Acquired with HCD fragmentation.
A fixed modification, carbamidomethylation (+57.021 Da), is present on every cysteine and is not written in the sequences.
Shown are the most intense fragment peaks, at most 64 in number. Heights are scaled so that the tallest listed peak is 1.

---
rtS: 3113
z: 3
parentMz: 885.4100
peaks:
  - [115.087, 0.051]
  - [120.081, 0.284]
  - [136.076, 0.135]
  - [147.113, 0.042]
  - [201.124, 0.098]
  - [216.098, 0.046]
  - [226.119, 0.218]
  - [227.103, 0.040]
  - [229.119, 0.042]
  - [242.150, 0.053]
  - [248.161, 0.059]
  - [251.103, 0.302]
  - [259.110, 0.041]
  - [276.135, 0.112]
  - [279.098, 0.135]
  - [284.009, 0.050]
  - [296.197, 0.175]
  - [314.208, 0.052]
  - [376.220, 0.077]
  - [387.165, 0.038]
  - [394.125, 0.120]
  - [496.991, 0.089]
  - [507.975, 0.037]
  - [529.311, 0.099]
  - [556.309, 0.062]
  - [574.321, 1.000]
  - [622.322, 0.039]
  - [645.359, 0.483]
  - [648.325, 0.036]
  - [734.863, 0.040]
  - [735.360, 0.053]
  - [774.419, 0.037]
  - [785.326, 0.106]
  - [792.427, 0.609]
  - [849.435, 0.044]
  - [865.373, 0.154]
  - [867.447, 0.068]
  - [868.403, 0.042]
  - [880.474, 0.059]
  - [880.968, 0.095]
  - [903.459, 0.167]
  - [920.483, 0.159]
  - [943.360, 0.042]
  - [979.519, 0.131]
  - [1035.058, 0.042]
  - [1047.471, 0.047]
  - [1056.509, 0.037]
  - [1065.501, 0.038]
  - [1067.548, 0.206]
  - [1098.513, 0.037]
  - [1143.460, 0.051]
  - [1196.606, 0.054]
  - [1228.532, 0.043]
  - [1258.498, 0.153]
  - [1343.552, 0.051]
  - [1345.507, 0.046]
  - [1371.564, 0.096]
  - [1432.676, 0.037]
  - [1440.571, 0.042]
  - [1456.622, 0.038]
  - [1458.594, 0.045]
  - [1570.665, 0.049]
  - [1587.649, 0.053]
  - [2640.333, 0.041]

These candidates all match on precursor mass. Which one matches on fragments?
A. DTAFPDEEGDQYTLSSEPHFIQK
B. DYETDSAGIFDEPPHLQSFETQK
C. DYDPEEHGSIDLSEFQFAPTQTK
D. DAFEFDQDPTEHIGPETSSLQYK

Answer: C
The counts of b and y ions that match are 1 for A, 5 for B, 16 for C and 1 for D.

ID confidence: fairly high
Peak labels:
m/z 147.113: y1
m/z 248.161: y2
m/z 376.220: y3
m/z 574.321: y5
m/z 645.359: y6
m/z 792.427: y7
m/z 920.483: y8
m/z 1067.548: y9
m/z 1196.606: y10
m/z 279.098: b2
m/z 394.125: b3
m/z 1143.460: b10
m/z 1258.498: b11
m/z 1371.564: b12
m/z 1458.594: b13
m/z 1587.649: b14
m/z 556.309: y5-H2O
m/z 774.419: y7-H2O
m/z 903.459: y8-NH3
m/z 785.326: b14-H2O²⁺
m/z 251.103: a2
m/z 201.124: int SI
m/z 227.103: int PE
m/z 229.119: int ID
m/z 276.135: int FQ
m/z 120.081: imm(F)
m/z 136.076: imm(Y)